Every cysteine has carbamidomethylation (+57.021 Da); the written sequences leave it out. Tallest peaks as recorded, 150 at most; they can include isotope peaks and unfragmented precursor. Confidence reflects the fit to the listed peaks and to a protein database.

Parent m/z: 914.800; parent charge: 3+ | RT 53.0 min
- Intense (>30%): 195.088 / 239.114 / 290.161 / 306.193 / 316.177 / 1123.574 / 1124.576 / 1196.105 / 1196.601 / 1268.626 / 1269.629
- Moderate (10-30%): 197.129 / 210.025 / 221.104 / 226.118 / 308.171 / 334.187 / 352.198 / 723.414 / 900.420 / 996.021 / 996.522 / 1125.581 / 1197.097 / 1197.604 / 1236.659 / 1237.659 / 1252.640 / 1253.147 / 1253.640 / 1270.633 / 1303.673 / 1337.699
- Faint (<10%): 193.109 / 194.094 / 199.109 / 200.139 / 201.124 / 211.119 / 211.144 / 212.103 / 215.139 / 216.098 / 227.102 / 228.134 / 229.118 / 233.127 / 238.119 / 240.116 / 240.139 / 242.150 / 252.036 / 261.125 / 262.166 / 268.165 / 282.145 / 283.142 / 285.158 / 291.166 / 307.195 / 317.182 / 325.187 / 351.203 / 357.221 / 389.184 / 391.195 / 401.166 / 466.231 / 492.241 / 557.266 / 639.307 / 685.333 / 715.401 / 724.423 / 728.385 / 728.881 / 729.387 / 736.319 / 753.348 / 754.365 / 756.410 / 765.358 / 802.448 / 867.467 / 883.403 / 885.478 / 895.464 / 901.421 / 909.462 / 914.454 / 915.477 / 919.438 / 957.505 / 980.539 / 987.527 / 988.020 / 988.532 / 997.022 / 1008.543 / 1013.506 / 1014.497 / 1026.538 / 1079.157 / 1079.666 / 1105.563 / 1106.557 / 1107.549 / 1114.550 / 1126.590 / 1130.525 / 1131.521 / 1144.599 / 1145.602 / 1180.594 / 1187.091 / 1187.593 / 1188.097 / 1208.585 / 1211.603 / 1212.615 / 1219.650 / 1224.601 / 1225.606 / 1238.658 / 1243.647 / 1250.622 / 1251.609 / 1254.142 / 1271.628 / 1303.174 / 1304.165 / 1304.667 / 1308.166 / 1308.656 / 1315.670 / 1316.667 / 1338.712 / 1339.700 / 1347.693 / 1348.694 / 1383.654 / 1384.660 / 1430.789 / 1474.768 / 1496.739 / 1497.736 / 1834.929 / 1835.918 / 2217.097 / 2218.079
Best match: HTIPSTDRGPALLDGPTIFNFTTDR
Conf.: 99%
Next best: none close
Formula: C121H188N34O39 | Calculated monoisotopic mass: 2741.3773 Da | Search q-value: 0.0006 | Measured neutral mass: 2741.378 Da
Ions assigned:
mz,ion
1268.626,y11
239.114,b2
1269.629,y11 isotope
1196.601,y22++ isotope
1196.105,y22++
1197.097,y22++ 2nd isotope
1270.633,y11 2nd isotope
900.420,y7
221.104,b2-H2O
334.187,b3-H2O
1252.640,y23++
996.522,y18++ isotope
1253.147,y23++ isotope
996.021,y18++
1197.604,y22++ 3rd isotope
1253.640,y23++ 2nd isotope
197.129,int TI-H2O
1303.673,y24++ isotope
352.198,b3
226.118,int GPA
753.348,y6
1383.654,y12
557.266,int PSTDR
901.421,y7 isotope
1211.603,y10
1251.609,y11-NH3
1250.622,y11-H2O
639.307,y5
211.144,int IP
728.881,b14-H2O++
997.022,y18++ 2nd isotope
492.241,y4
240.116,b2 isotope
1303.174,y24++
1384.660,y12 isotope
1187.593,y22-NH3++
211.119,a2
729.387,b14-H2O++ isotope
1304.165,y24++ 2nd isotope
201.124,int LD-CO
199.109,int PT
1013.506,y8
1114.550,y9
1271.628,y11 3rd isotope
1188.097,y22-NH3++ isotope
1496.739,y13
1212.615,y10 isotope
1243.647,y23-H2O++
215.139,int TI
1835.918,y17 isotope
1497.736,y13 isotope
736.319,y6-NH3
1304.667,y24++ 3rd isotope
1474.768,b14
1834.929,y17
1187.091,y22-H2O++
229.118,int LD
883.403,y7-NH3
1254.142,y23++ 3rd isotope
401.166,int PSTD
391.195,y3

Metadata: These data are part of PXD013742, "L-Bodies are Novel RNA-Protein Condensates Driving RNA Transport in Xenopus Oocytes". The sample material stems from Xenopus laevis. The sample: material: oocyte lysate, cross-linked, size-exclusion void-volume fractions; time: stage II oocyte. Enzyme: trypsin. Run on Q Exactive.